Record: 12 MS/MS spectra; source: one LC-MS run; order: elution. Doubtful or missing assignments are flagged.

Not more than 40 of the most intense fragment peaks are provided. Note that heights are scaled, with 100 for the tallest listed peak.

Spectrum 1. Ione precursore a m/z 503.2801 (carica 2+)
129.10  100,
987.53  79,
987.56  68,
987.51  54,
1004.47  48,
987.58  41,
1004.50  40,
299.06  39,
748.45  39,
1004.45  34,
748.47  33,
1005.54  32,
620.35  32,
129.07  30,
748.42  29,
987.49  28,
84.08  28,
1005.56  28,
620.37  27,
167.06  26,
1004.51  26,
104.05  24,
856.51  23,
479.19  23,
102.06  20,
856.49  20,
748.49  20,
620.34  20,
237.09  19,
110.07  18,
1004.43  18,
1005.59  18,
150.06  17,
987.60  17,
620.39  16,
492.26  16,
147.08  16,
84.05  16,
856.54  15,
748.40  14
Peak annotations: 84.05 = immonium E-18, 84.08 = immonium K-17, 102.06 = a1, 104.05 = immonium M, 150.06 = y1, 237.09 = y2, 492.26 = y4, 620.35 = y5, 748.45 = y6
Suggested sequence: EQKKRVSM
P(correct): 0.95
Precursor error: +1.9 ppm; Share of listed intensity explained: 17%; Species: Homo sapiens; Observed mass: 1004.546 Da; Order not shown by the fragments: E1-Q2, R5-V6

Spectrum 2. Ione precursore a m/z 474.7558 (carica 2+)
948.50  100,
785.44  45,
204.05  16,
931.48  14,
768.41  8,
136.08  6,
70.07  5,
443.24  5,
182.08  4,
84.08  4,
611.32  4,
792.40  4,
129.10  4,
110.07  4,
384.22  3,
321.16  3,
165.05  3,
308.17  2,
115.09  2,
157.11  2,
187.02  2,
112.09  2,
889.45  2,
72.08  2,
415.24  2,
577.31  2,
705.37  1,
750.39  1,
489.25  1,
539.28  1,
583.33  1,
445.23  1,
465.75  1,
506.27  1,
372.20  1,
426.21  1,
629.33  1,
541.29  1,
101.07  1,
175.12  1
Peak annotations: 70.07 = immonium P, 101.07 = immonium Q, 112.09 = immonium R-17, 136.08 = immonium Y, 182.08 = y1, 321.16 = y2-17, 372.20 = b3, 384.22 = b7^2, 415.24 = a4, 426.21 = b4-17, 443.24 = b4, 465.75 = p-18^2, 489.25 = y4-17, 506.27 = y4, 577.31 = y5, 583.33 = a6, 611.32 = b6, 705.37 = y6, 750.39 = b7-17, 792.40 = y7, 948.50 = p
Suggested sequence: RSQAPARY
P(correct): 0.99
Precursor error: +3.5 ppm; Share of listed intensity explained: 56%; Species: Homo sapiens; Observed mass: 947.497 Da; Order not shown by the fragments: P5-A6

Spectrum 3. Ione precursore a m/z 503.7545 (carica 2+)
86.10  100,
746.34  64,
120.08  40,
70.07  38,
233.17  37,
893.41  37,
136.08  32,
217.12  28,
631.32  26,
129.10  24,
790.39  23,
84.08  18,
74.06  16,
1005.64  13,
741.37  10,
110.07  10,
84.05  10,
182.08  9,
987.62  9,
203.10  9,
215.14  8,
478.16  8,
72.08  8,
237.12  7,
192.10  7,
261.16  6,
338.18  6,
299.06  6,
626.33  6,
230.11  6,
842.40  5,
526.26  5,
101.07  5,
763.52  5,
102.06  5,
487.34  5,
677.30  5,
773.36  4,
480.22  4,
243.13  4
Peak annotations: 70.07 = immonium P, 74.06 = immonium T, 86.10 = immonium L/I, 102.06 = y1-18, 120.08 = immonium F, 217.12 = y2, 233.17 = a2, 261.16 = b2, 631.32 = y6, 746.34 = y7, 773.36 = b7-17, 790.39 = b7, 893.41 = y8
Suggested sequence: IFDSRGNPT
P(correct): 0.85
Precursor error: +6.4 ppm; Share of listed intensity explained: 63%; Species: Homo sapiens; Observed mass: 1005.494 Da; Order not shown by the fragments: S4-N7, P8-T9

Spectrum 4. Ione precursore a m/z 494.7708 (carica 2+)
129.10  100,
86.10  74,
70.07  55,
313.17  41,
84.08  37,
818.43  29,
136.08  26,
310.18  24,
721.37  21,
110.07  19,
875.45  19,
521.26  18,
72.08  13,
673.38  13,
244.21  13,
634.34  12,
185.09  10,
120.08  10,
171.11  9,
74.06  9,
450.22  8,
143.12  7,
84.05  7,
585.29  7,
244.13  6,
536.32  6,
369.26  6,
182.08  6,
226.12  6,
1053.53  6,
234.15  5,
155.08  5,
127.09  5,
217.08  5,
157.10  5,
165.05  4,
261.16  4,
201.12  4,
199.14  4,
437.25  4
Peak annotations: 70.07 = immonium P, 74.06 = immonium T, 84.08 = immonium K-17, 86.10 = immonium L/I, 143.12 = a2, 171.11 = b2, 234.15 = y2, 450.22 = y4, 521.26 = y5, 585.29 = internal PSLATD, 634.34 = y6, 721.37 = y7, 818.43 = y8, 875.45 = y9
Suggested sequence: LGPSLATDKS
P(correct): 0.99
Precursor error: +3.4 ppm; Share of listed intensity explained: 47%; Species: Homo sapiens; Observed mass: 987.527 Da; Order not shown by the fragments: T7-D8, K9-S10

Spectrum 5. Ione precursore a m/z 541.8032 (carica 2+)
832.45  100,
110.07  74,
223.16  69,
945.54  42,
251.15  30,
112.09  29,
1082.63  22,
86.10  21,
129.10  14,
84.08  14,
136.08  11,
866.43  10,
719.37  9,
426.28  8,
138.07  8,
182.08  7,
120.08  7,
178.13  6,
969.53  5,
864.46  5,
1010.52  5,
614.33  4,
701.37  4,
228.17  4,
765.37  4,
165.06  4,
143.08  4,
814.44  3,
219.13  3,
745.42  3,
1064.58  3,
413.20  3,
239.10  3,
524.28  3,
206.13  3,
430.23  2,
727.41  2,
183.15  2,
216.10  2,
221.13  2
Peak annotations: 86.10 = immonium L/I, 110.07 = immonium H, 112.09 = immonium R-17, 216.10 = internal SQ, 219.13 = y2, 223.16 = a2, 251.15 = b2, 727.41 = y6-18, 745.42 = y6, 814.44 = y7-18, 832.45 = y7, 945.54 = y8
Suggested sequence: HISQRLESL
P(correct): 0.90
Precursor error: +3.5 ppm; Share of listed intensity explained: 68%; Species: Homo sapiens; Observed mass: 1081.592 Da; Order not shown by the fragments: Q4-E7, S8-L9

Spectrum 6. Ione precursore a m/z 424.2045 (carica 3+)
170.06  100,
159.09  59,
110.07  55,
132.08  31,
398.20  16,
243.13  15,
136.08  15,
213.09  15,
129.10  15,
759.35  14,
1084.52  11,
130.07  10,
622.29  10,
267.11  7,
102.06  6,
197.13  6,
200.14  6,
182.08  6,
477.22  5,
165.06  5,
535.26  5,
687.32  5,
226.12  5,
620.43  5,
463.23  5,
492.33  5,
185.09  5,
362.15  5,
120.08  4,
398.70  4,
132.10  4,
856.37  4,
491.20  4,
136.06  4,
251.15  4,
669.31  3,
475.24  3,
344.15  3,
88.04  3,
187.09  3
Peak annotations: 88.04 = immonium D, 102.06 = immonium E, 110.07 = immonium H, 132.10 = y1, 159.09 = immonium W, 243.13 = y2-18, 344.15 = internal HSH-18, 362.15 = internal HSH, 398.20 = y3, 463.23 = internal PDLH, 491.20 = internal SHHE, 535.26 = y4, 622.29 = y5, 687.32 = internal PDLHSH, 759.35 = y6, 1084.52 = y9
Suggested sequence: WPDLHSHHEL
P(correct): 0.99
Precursor error: +2.0 ppm; Share of listed intensity explained: 45%; Observed mass: 1269.592 Da; Order not shown by the fragments: P2-L4, H8-E9

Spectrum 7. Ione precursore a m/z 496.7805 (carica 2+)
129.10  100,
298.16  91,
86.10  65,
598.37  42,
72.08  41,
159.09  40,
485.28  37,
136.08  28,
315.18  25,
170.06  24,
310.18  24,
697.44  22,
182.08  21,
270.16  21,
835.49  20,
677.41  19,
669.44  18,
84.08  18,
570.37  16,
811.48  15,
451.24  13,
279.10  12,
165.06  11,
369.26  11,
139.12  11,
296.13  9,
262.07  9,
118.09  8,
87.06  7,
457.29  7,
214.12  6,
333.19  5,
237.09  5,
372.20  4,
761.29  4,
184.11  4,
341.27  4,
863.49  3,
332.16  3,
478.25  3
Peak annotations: 72.08 = immonium V, 86.10 = immonium L/I, 87.06 = immonium N, 136.08 = immonium Y, 182.08 = y1, 279.10 = y2-17, 296.13 = y2, 372.20 = b3, 457.29 = a4, 485.28 = b4, 570.37 = a5, 598.37 = b5, 669.44 = a6, 697.44 = b6, 811.48 = b7
Suggested sequence: RTNLIVNY
P(correct): 0.95
Precursor error: +1.4 ppm; Share of listed intensity explained: 42%; Species: Homo sapiens; Observed mass: 991.546 Da; Order not shown by the fragments: R1-N3

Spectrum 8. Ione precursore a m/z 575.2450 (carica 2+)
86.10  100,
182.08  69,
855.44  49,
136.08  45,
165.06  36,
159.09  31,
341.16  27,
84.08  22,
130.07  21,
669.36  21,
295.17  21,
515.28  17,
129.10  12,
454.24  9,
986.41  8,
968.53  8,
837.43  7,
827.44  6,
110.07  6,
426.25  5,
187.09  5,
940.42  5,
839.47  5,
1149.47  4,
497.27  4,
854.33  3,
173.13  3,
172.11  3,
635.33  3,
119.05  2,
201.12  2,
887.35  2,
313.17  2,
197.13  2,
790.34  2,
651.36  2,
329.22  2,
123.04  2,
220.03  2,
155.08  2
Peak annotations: nothing assigned
Suggested sequence: unknown
Observed mass: 1148.475 Da

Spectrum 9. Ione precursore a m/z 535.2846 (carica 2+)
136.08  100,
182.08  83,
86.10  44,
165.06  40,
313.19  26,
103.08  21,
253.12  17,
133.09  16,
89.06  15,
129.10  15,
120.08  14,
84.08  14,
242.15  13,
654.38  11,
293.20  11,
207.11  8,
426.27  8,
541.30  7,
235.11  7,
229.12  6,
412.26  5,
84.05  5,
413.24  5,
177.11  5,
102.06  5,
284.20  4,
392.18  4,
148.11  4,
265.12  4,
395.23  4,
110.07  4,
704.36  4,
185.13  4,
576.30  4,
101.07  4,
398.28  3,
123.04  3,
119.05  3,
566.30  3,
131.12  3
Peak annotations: 84.05 = immonium E-18, 86.10 = immonium L/I, 101.07 = immonium Q, 102.06 = immonium E, 136.08 = immonium Y, 182.08 = y1, 185.13 = internal AI, 229.12 = internal VE, 235.11 = y2-18, 242.15 = b2, 253.12 = y2, 284.20 = internal AIV, 313.19 = b3, 392.18 = internal VEY, 398.28 = a4, 412.26 = internal QAIV, 413.24 = internal AIVE, 426.27 = b4, 654.38 = b6
Suggested sequence: LQAIVEYAY
P(correct): 0.95
Precursor error: +5.1 ppm; Share of listed intensity explained: 64%; Species: Homo sapiens; Observed mass: 1068.555 Da; Order not shown by the fragments: L1-Q2, V5-E6

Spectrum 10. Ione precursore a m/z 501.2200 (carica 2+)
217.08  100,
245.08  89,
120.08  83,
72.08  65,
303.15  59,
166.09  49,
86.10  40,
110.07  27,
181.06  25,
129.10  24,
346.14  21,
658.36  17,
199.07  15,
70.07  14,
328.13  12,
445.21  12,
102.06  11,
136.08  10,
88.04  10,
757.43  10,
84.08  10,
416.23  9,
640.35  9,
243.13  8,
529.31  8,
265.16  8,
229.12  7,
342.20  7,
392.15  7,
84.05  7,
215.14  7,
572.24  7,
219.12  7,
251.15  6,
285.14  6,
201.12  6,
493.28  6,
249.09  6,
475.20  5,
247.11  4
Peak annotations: 70.07 = immonium P, 72.08 = immonium V, 84.05 = immonium E-18, 88.04 = a1, 102.06 = immonium E, 120.08 = immonium F, 166.09 = y1, 217.08 = a2, 219.12 = internal M[Oxidation]V-28, 245.08 = b2, 247.11 = internal M[Oxidation]V, 249.09 = internal TM[Oxidation], 265.16 = y2, 328.13 = internal PTM[Oxidation]-18, 346.14 = internal PTM[Oxidation], 392.15 = b3, 445.21 = internal PTM[Oxidation]V, 572.24 = b5-18
Suggested sequence: DEFPTM[Oxidation]VF
P(correct): 0.55
Observed mass: 1000.425 Da

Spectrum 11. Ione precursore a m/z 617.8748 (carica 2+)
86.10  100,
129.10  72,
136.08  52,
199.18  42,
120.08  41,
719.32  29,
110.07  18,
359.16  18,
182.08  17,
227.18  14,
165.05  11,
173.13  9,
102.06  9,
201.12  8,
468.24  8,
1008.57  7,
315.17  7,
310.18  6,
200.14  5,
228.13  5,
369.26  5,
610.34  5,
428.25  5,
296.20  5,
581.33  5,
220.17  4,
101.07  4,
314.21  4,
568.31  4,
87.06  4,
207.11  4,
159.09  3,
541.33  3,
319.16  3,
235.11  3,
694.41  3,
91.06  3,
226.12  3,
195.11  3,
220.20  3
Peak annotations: 86.10 = immonium L/I, 87.06 = immonium N, 136.08 = immonium Y, 173.13 = internal LS-28, 182.08 = y1, 199.18 = a2, 200.14 = internal AK, 201.12 = internal LS, 227.18 = b2, 228.13 = internal LN, 296.20 = b3-18, 310.18 = y2, 314.21 = b3, 315.17 = internal SLN, 428.25 = internal LSLN, 468.24 = y4, 541.33 = b5, 581.33 = y5, 694.41 = y6, 1008.57 = y9
Suggested sequence: ILSLNIISAKY
P(correct): 0.98
Precursor error: +1.4 ppm; Share of listed intensity explained: 56%; Species: Homo sapiens; Observed mass: 1233.735 Da; Order not shown by the fragments: L4-N5, S8-A9

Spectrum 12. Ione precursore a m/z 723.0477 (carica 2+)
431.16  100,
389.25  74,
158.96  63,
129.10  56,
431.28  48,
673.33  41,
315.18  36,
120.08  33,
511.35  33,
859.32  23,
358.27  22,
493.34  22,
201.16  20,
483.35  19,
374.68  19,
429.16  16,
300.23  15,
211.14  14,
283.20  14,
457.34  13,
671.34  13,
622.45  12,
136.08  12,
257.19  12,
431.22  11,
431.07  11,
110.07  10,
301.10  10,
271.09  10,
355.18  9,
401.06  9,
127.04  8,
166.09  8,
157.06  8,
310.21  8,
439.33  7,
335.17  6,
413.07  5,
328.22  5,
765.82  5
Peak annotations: nothing assigned
Suggested sequence: none found
Observed mass: 1444.081 Da

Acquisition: In terms of species, the sample is from Homo sapiens. Recorded for this sample: extract: MHC class I immunoprecipitated peptides. Protease treatment was omitted before the peptides were measured. Instrument for these spectra: orbitrap.